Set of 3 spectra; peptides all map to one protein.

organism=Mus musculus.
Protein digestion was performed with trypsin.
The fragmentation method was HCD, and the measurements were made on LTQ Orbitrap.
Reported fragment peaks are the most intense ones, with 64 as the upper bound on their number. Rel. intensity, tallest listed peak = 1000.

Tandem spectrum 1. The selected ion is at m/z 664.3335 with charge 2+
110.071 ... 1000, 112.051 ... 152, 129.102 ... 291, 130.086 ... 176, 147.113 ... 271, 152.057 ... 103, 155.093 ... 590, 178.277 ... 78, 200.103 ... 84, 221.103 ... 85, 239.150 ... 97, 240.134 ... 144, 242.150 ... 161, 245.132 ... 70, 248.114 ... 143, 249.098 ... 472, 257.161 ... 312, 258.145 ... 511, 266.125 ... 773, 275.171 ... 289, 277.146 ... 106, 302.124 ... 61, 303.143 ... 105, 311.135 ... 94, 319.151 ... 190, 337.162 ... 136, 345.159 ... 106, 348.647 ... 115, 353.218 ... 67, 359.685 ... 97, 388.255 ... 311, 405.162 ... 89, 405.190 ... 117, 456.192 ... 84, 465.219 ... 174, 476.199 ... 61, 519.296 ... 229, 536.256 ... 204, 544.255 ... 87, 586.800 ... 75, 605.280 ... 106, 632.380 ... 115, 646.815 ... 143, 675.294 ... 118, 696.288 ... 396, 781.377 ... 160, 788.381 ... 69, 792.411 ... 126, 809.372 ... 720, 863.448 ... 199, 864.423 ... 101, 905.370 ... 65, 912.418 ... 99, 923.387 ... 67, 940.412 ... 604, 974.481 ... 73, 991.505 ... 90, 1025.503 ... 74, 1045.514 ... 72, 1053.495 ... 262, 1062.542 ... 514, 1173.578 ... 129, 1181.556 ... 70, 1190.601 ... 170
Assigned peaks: 110.071: imm. H | 129.102: y1-H2O | 130.086: y1-NH3 | 147.113: y1 | 200.103: internal-QA | 242.150: internal-LQ | 245.132: internal-LM | 248.114: b2-H2O | 249.098: b2-NH3 | 257.161: y2-H2O | 258.145: y2-NH3 | 266.125: b2 | 275.171: y2 | 319.151: b3-H2O | 337.162: b3 | 345.159: internal-AC[Carbamidomethyl]L | 348.647: b6 2+ | 388.255: y3 | 405.162: internal-C[Carbamidomethyl]LM | 405.190: b7 2+ | 465.219: b4 | 476.199: internal-AC[Carbamidomethyl]LM | 519.296: y4 | 536.256: b5 | 632.380: y5 | 696.288: b6 | 781.377: a7 | 792.411: y6 | 809.372: b7 | 863.448: y7 | 912.418: a8 | 923.387: b8-NH3 | 940.412: b8 | 974.481: y8-NH3 | 991.505: y8 | 1025.503: a9 | 1045.514: y9-NH3 | 1053.495: b9 | 1062.542: y9 | 1173.578: y10-NH3 | 1181.556: b10 | 1190.601: y10
Suggested sequence: HQAQAC[Carbamidomethyl]LMLQK
Match confidence: very strong, 99%
Runners-up: n/a

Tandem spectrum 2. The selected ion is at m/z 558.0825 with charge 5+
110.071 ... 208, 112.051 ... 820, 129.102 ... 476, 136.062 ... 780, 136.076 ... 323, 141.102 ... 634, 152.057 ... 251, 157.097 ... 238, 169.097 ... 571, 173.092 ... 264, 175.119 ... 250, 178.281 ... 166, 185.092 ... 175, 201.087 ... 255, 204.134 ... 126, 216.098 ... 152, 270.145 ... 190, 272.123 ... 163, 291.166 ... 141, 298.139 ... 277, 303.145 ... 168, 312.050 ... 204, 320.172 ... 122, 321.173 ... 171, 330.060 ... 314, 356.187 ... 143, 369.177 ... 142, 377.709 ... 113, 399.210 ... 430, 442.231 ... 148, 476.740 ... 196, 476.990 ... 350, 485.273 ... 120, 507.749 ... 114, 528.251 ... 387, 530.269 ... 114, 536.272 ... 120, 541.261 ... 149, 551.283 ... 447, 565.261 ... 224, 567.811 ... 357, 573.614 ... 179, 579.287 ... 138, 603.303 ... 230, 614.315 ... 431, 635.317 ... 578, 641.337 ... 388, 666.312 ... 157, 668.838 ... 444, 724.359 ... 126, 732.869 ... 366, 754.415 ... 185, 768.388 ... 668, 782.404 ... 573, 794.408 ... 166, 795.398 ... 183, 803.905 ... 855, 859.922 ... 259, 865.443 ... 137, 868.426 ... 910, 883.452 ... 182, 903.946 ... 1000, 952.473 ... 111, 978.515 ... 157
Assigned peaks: 110.071: imm. H | 141.102: internal-PA-CO | 157.097: a2 | 169.097: internal-PA | 173.092: internal-AT | 175.119: y1 | 185.092: b2 | 201.087: internal-AE | 216.098: internal-QS | 270.145: internal-PAT | 272.123: internal-AEA | 298.139: internal-AEP | 321.173: y5 2+ | 356.187: b7 2+ | 369.177: internal-AEPA | 377.709: y6 2+ | 399.210: y3 | 442.231: b9 2+ | 485.273: b5 | 528.251: y4 | 536.272: y14 3+ | 567.811: y9 2+ | 579.287: y15 3+ | 614.315: b6 | 635.317: y17 3+ | 641.337: y5 | 668.838: y11 2+ | 724.359: y12-NH3 2+ | 732.869: y12 2+ | 754.415: y6 | 768.388: y13 2+ | 782.404: b8 | 795.398: y14-NH3 2+ | 803.905: y14 2+ | 859.922: y15-NH3 2+ | 865.443: b9-H2O | 868.426: y15 2+ | 883.452: b9 | 903.946: y16 2+ | 952.473: y17 2+ | 978.515: y8
Suggested sequence: SPTKAEPATPAEAAQSDRHSLLEHSR
Match confidence: very strong, 99%
Runners-up: n/a

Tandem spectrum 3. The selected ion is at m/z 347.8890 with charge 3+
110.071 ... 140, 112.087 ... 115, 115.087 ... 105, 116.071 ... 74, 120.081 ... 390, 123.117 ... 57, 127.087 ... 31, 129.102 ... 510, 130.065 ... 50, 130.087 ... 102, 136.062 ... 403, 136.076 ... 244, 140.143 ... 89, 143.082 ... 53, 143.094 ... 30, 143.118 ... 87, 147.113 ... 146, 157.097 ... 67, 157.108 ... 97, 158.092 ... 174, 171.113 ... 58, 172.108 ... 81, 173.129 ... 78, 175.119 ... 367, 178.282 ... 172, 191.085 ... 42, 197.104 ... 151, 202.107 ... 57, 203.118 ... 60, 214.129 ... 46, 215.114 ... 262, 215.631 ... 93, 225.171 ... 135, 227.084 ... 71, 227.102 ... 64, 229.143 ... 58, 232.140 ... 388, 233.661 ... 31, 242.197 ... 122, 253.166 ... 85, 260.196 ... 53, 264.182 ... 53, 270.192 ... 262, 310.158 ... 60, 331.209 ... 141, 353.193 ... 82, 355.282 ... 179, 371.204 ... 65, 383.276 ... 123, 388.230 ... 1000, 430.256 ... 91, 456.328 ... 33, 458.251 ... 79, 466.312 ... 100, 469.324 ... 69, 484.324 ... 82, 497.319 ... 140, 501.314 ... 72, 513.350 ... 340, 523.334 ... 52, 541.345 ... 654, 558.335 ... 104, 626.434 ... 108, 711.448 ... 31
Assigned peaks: 112.087: imm. R-NH3 | 127.087: b2-NH3 2+ | 129.102: internal-GV-CO | 143.118: internal-GL-CO | 157.097: internal-GV | 157.108: y1-H2O | 158.092: y1-NH3 | 171.113: internal-GL | 175.119: y1 | 214.129: y2-H2O | 215.114: y2-NH3 | 232.140: y2 | 233.661: b4-H2O 2+ | 242.197: a2 | 253.166: b2-NH3 | 270.192: b2 | 331.209: y3 | 355.282: a3 | 371.204: y4-NH3 | 383.276: b3 | 388.230: y4 | 456.328: a4 | 466.312: b4-H2O | 484.324: b4 | 501.314: y5 | 513.350: a5 | 523.334: b5-H2O | 541.345: b5 | 558.335: y6 | 711.448: b7
Suggested sequence: RLITGLGVGR
Match confidence: very strong, 99%
Runners-up: n/a

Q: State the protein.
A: Myb-binding protein 1A (Mybbp1a, Q7TPV4).

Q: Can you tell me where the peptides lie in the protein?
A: SPTKAEPATPAEAAQSDRHSLLEHSR (6-31), RLITGLGVGR (74-83), HQAQACLMLQK (1023-1033).

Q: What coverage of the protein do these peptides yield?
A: 47 of 1344 amino acid residues (3%).